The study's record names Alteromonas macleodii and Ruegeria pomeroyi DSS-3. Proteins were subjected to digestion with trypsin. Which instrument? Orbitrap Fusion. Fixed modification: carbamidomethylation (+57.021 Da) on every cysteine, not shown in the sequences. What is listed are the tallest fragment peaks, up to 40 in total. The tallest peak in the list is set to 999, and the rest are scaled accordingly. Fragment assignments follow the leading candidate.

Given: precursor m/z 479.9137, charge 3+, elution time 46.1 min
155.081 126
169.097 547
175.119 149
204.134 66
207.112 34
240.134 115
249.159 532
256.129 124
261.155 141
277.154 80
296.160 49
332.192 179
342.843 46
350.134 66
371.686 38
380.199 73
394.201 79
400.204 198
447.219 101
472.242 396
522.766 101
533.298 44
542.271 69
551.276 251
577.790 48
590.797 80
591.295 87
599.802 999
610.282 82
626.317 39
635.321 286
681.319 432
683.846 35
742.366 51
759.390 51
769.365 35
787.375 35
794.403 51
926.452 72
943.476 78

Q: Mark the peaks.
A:
- 175.119: y1
- 533.298: y4
- 759.390: y6
- 380.199: y6++
- 943.476: y8
- 472.242: y8++
- 522.766: y9++
- 551.276: y10++
- 599.802: y11++
- 400.204: y11+++
- 635.321: y12++
- 683.846: y13++
- 169.097: b2
- 240.134: b3
- 742.366: y6-NH3
- 371.686: y6-NH3++
- 926.452: y8-NH3
- 542.271: y10-H2O++
- 590.797: y11-H2O++
- 591.295: y11-NH3++
- 626.317: y12-H2O++
- 155.081: int(PG)
- 256.129: int(PGT)

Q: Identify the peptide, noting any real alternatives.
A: APAPGTPSPEAMRR
Confidence in the match: firm, 99%
Looks chimeric with: YIAYDAGGK, charge 2, m/z 479.24; its peaks: y2 204.134, y3 261.155, b2 277.154, y4 332.192, y5 447.219, y6 610.282, y7 681.319, y8 794.403